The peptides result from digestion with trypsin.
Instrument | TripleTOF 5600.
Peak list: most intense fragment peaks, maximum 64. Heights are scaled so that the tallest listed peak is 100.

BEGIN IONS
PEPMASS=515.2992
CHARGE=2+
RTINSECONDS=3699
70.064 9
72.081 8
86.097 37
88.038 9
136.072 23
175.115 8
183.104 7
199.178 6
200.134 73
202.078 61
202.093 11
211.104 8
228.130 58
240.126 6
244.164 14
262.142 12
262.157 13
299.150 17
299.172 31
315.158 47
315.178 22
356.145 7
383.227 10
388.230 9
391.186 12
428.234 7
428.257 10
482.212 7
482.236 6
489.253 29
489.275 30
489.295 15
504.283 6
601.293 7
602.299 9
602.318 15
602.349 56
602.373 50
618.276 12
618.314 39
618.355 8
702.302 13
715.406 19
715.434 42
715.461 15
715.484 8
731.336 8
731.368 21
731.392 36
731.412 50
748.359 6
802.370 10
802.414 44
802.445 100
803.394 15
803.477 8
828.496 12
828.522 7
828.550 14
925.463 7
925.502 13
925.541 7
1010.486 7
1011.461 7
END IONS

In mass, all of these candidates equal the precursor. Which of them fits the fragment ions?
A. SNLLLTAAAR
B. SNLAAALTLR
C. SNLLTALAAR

The answer is A, SNLLLTAAAR.

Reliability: confident, 99%
Peak annotations: b2 (202.078), y6 (602.373), b3 (315.158), y7 (715.434), imm(L/I) (86.097), y5 (489.275), b4 (428.257), y4 (388.230), y1 (175.115), y9-NH3 (925.541), y8 (828.522)